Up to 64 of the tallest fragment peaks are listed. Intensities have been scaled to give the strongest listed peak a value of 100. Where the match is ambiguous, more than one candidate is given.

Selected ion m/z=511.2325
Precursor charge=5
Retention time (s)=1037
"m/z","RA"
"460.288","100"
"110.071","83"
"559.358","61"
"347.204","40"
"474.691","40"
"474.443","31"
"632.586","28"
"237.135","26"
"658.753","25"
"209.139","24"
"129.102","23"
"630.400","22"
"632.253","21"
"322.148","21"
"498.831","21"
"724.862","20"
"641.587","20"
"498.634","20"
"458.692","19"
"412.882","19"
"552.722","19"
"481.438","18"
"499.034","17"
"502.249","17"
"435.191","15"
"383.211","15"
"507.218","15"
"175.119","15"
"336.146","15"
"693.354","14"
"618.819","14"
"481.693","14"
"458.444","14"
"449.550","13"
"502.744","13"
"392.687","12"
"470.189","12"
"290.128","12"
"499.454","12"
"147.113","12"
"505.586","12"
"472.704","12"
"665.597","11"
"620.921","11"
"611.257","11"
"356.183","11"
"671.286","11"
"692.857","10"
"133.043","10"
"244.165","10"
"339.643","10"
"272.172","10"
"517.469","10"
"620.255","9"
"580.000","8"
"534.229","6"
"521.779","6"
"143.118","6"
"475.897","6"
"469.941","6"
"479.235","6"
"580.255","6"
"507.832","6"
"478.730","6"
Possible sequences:
- HVHC[Carbamidomethyl]HLC[Carbamidomethyl]C[Carbamidomethyl]PDGHM[Oxidation]QHAVLTAR [very strong, 99%]
PTMs: carbamidomethylation on C4, carbamidomethylation on C7, carbamidomethylation on C8 and oxidation on M13
Theoretical neutral mass: 2551.1202 Da
Error: +2.3 ppm
Share of listed intensity explained: 53%
Bonds covered: 13 of 20
Order not fixed by the main ion series: H1-V2, H3-C4, P9-D10, G11-H12, M13-H15, T19-A20
Ions assigned: 110.071 Imm-H, 133.043 Imm-C(cam), 175.119 y1+, 209.139 a2+, 237.135 b2+, 336.146 b5++, 347.204 y3+, 356.183 b3-H2O+, 392.687 b6++, 412.882 y11+++, 460.288 y4+, 470.189 GHM[Oxidation]Q internal, 472.704 b7++, 507.832 precursor-NH3^5, 521.779 y9++, 534.229 b4+, 552.722 b8++, 559.358 y5+, 618.819 y11++, 630.400 y6+, 641.587 b15+++, 658.753 b10++, 671.286 b5+, 692.857 y13-CH4SO++, 693.354 y13-CH4SO++ isotope, 724.862 y13++

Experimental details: Recorded for this sample: run type: standard; material: synthetic tryptic peptide pool. The mass spectrometer used was Orbitrap Fusion ETD, with HCD as the fragmentation method. The sample consists of synthetic peptides.